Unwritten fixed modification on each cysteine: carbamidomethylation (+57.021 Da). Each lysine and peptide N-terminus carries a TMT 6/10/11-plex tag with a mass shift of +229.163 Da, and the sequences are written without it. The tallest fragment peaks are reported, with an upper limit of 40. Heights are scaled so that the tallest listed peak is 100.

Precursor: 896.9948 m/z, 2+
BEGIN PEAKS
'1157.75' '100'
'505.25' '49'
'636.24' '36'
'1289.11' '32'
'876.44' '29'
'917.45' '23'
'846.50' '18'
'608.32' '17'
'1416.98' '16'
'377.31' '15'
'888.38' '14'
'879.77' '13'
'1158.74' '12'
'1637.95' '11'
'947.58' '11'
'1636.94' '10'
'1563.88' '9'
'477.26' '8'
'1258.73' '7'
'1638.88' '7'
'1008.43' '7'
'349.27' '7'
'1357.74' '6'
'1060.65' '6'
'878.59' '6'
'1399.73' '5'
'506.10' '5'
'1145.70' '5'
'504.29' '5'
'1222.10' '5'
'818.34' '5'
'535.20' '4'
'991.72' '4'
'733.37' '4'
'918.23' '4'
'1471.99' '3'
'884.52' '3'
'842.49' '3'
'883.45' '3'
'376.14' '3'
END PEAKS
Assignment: FQMPLAPMIVNFR
How sure: confident
Competing matches: none
Modified residues: only the fixed ones
Precursor mass error: +1.1 ppm
Share of listed intensity explained: 82%
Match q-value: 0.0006
Protein: Flavo-diiron protein FprA1 (PAPYR_9608, A0ABQ8UF57)
Residues: 377-389
Protein's organism: Paratrimastix pyriformis
Residues the ladder does not order: P7-M8, F12-R13
Fragment annotation:
* 1157.75 = y(10)
* 505.25 = b(2)
* 636.24 = b(3)
* 1289.11 = y(11)
* 876.44 = y(7)
* 917.45 = b(6)
* 846.50 = b(5)
* 608.32 = a(3)
* 1416.98 = y(12)
* 377.31 = b(1)
* 888.38 = precursor-18^2
* 1158.74 = y(10) M+1
* 947.58 = y(8)
* 477.26 = a(2)
* 1258.73 = b(9)
* 349.27 = a(1)
* 1357.74 = b(10)
* 1060.65 = y(9)
* 1399.73 = y(12)-17
* 506.10 = b(2) M+1
* 1145.70 = b(8)
* 818.34 = a(5)
* 535.20 = y(4)
* 733.37 = b(4)
* 1471.99 = b(11)

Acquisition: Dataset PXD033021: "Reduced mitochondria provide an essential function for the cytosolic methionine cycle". The analysed material came from Paratrimastix pyriformis. Sample details: material: cells; tmt channels: differential centrifugation subcellular fractions (LOPIT). Digestion protease: trypsin. The measurements used Orbitrap Fusion as the mass spectrometer and CID for fragmentation. Fragment m/z values are accurate only to about 0.5.